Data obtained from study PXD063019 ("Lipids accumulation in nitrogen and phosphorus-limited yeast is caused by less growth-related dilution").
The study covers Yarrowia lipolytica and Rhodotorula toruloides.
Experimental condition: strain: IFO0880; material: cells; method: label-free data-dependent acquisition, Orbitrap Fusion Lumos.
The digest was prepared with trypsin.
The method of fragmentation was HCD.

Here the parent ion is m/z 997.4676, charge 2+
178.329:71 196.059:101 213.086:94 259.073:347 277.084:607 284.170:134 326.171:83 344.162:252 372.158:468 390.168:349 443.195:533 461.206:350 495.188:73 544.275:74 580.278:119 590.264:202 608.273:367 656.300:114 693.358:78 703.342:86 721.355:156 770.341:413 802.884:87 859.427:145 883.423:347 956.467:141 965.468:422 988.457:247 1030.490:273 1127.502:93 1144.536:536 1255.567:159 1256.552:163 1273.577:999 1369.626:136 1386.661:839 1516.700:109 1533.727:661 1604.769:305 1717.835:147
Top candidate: EM(+15.99)IAFIENFINNEEHK (99%)
Modified residues: oxidation on M2 | Precursor mass error: -2.2 ppm | Bond coverage: 11 of 15 | Observed mass: 1992.921 Da | Order not fixed by the main ion series: E1-M2, N12-E14, H15-K16
Fragment annotation:
* 1273.58 = y10
* 1386.66 = y11
* 1533.73 = y12
* 277.08 = b2
* 1144.54 = y9
* 443.20 = b4-H2O
* 372.16 = b3-H2O
* 965.47 = parent-CH4SO^2
* 770.34 = y6
* 608.27 = b5
* 461.21 = b4
* 390.17 = b3
* 259.07 = b2-H2O
* 883.42 = y7
* 1604.77 = y13
* 1030.49 = y8
* 988.46 = parent-H2O^2
* 590.26 = b5-H2O
* 1256.55 = y10-NH3
* 1255.57 = y10-H2O
* 721.36 = b6
* 1717.84 = y14
* 859.43 = y14^2
* 1369.63 = y11-NH3
* 284.17 = y2
* 580.28 = a5
* 656.30 = y5
* 1516.70 = y12-NH3
* 213.09 = b2-CH4SO
* 1127.50 = y9-NH3
* 802.88 = y13^2
* 703.34 = b6-H2O
* 326.17 = b3-CH4SO
* 693.36 = a6
* 544.28 = b5-CH4SO